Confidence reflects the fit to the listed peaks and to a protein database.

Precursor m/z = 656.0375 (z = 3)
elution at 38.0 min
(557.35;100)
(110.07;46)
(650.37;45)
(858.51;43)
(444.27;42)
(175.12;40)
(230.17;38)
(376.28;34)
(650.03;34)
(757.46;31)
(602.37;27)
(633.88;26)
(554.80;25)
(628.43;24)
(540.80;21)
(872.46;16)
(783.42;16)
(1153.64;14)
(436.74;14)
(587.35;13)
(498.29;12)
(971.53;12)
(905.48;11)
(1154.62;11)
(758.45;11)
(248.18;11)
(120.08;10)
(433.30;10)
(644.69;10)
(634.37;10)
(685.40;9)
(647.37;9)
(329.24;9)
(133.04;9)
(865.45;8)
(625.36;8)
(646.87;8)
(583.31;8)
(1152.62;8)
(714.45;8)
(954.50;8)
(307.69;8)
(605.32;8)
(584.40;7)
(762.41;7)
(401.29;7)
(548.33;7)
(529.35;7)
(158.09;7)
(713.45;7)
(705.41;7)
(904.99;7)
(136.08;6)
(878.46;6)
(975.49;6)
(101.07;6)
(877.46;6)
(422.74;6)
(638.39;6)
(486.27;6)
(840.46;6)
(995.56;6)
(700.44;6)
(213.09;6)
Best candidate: [TMT6plex]-LRDEEVHTGLGELLR - 0.99
Modifications: a TMT 6/10/11-plex tag on the N-terminus | Formula: C82[13C]4H145N24[15N]O27 | Monoisotopic mass: 1965.0846 Da | Mass error: +3.1 ppm | Matched intensity: 44% | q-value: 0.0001 | Protein: Serpin H1 (Serpinh1, A6I6G9) | Protein positions: 101-115 | Protein's organism: Rattus norvegicus
Explained peaks: imm(H) 110.07; p-NH3^3 650.37; y8 858.51; y1 175.12; intact tag 230.17; p-H2O^3 650.03; y7 757.46; b7^2 554.80; b5 872.46; b12^2 783.42; b5^2 436.74; y5 587.35; y9^2 498.29; b6 971.53; b6-NH3 954.50; b3^2 307.69; b8^2 605.32; y3 401.29; y1-NH3 158.09; b6^2 486.27; y9 995.56; y6 700.44

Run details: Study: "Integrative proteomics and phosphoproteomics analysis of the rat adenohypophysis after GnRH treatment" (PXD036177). Species sampled: Rattus norvegicus. Digestion enzyme: trypsin. MS instrument: Q Exactive HF | fragmentation: HCD.